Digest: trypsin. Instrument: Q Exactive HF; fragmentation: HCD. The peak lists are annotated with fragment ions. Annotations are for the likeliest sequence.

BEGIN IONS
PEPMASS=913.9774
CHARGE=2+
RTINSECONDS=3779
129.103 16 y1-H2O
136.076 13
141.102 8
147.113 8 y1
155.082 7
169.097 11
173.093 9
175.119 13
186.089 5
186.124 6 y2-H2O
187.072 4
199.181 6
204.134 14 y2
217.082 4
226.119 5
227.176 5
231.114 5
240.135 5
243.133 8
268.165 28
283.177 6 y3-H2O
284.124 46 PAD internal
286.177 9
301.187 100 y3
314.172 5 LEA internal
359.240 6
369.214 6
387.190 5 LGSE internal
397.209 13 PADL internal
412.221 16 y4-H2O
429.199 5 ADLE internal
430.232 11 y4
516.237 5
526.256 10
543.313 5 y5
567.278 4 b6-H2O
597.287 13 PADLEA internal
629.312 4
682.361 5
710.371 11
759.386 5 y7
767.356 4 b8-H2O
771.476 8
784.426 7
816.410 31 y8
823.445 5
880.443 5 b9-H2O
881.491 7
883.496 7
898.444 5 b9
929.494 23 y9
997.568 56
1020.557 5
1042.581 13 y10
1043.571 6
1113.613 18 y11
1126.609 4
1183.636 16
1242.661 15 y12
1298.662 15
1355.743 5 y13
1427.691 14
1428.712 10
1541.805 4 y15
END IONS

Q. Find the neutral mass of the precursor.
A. From (m/z − 1.00728) × 2 we get 1825.940 Da.

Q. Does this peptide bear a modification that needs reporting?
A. The answer is no.

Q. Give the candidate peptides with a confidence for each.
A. TSPADLEALLGSEIEPGK
Confidence: confident, 99%